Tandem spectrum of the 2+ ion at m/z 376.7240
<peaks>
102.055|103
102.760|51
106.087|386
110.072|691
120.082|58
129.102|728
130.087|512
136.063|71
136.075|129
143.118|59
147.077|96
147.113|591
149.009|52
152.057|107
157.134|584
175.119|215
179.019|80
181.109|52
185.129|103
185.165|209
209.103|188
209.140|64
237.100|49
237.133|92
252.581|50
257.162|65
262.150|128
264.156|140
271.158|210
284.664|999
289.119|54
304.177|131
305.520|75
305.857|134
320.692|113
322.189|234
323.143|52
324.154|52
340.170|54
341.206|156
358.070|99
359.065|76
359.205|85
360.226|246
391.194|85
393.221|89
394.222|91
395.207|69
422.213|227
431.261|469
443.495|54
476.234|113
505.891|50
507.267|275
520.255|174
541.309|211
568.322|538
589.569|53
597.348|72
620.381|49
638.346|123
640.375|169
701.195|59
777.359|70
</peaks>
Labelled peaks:
147.113	y1 +K
360.226	y4 +GGV
431.261	y5 +A
568.322	y6 +H
284.664	y6++
341.206	y7++ +L
185.129	b2 +AL
322.189	b3 +H
393.221	b4 +A
507.267	b6 +GG
129.102	y1-H2O
130.087	y1-NH3
304.177	b3-H2O
157.134	a2
181.109	internal HA-CO
209.103	internal HA
110.072	imm. H
Possible peptides:
  ALHAGGVK - confident, 99%
Mods: none | Molecular formula: C33H57N11O9 | Intensity explained: 57% | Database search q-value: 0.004 | Neutral mass: 751.433 Da | Residues the ladder does not order: none

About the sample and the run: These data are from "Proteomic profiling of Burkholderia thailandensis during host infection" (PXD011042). Species in the dataset: Homo sapiens and Burkholderia thailandensis. The sample: extract: total lysate (input); fraction: gel band 10. Digest: trypsin. Which instrument? Q Exactive.